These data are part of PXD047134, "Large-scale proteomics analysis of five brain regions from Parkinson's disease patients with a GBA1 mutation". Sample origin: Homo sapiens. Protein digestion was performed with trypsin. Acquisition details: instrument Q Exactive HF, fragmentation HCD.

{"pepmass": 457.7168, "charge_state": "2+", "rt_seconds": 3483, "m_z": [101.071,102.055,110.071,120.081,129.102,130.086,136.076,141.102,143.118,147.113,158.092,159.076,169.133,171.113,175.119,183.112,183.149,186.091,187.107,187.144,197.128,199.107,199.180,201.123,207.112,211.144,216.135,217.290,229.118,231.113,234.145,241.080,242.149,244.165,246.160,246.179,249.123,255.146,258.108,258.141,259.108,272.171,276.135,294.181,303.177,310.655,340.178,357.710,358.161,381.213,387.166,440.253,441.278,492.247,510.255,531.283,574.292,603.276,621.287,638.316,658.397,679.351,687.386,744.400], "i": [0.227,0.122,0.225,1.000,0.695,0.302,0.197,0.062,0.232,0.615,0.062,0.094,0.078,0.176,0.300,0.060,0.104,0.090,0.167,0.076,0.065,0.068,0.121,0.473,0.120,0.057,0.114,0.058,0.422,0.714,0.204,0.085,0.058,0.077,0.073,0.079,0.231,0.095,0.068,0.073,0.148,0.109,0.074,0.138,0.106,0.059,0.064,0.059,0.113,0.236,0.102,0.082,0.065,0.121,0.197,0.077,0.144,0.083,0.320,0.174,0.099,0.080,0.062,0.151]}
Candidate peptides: {"EFQESFK": "99%"}
PTMs: none | Elemental formula: C42H59N9O14 | Calculated mass: 913.4181 Da | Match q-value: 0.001
Peak labels:
imm Q	101.071
a1	102.055
imm F	120.081
y1-H2O	129.102
y1-NH3	130.086
y1	147.113
a2	249.123
b2-H2O	259.108
y2	294.181
y5-H2O 2+	310.655
y3	381.213
b3-H2O	387.166
y4-H2O	492.247
y4	510.255
y5-NH3	621.287
y5	638.316